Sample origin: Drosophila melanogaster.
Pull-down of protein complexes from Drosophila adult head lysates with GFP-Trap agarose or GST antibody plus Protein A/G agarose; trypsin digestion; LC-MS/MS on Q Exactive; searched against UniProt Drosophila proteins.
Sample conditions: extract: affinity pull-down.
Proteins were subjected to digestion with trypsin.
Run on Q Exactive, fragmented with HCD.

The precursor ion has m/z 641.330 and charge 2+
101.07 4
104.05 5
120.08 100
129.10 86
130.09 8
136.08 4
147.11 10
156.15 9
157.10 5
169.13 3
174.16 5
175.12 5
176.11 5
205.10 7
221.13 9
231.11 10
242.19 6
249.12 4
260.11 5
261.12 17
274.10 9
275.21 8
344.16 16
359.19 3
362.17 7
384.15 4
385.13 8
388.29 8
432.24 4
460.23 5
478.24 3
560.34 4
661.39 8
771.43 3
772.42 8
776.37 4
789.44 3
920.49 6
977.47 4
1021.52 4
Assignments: 101.07: immonium Q, 104.05: immonium M, 120.08: immonium F, 129.10: y1-H2O, 130.09: y1-NH3, 147.11: y1, 221.13: int. FT-CO, 231.11: int. FT-H2O, 242.19: int. LK, 249.12: int. FT, 260.11: int. MQ, 261.12: b2, 274.10: int. TGD, 275.21: y2, 344.16: b3-H2O, 362.17: b3, 388.29: y3, 560.34: y5, 661.39: y6, 771.43: y7-H2O, 772.42: y7-NH3, 789.44: y7, 920.49: y8, 1021.52: y9
Peptide call: [Acetyl]-AFTMQTGDLKK, probability 0.99
PTMs: acetylation on the N-terminus
Elemental formula: C56H92N14O18S
Organism: Drosophila melanogaster
Precursor neutral mass: 1280.645 Da
Stretches of unproven order: A1-F2, G7-D8